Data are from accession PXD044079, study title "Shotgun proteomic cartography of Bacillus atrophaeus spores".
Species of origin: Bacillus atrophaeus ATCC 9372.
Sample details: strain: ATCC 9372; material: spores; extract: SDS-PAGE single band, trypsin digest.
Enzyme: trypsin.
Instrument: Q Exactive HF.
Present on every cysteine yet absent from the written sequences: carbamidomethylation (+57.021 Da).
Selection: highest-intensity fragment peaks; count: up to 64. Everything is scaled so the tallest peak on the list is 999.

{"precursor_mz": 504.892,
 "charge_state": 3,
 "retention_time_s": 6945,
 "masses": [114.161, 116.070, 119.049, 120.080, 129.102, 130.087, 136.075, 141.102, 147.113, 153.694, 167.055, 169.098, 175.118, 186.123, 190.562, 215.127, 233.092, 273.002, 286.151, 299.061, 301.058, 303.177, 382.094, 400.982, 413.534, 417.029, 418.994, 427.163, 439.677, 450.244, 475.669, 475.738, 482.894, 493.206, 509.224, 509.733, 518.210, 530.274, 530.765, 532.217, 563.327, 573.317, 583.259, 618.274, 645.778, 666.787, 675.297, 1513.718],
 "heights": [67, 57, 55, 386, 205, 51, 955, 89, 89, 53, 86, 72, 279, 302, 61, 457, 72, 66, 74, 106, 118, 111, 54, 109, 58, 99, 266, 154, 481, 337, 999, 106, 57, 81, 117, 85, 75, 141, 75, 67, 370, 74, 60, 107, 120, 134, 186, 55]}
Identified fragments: [(175.118, "y1"), (303.177, "y2"), (450.244, "y3"), (563.327, "y4"), (509.224, "y8(2+)"), (618.274, "y10(2+)"), (675.297, "y11(2+)"), (286.151, "y2-NH3"), (666.787, "y11-NH3(2+)"), (120.080, "imm F"), (136.075, "imm Y")]
What it could be:
#1 YNAFPFGDIFQR with a calcium ion in place of two protons (+37.947 Da); the site is not settled - 90%
Organism: Bacillus atrophaeus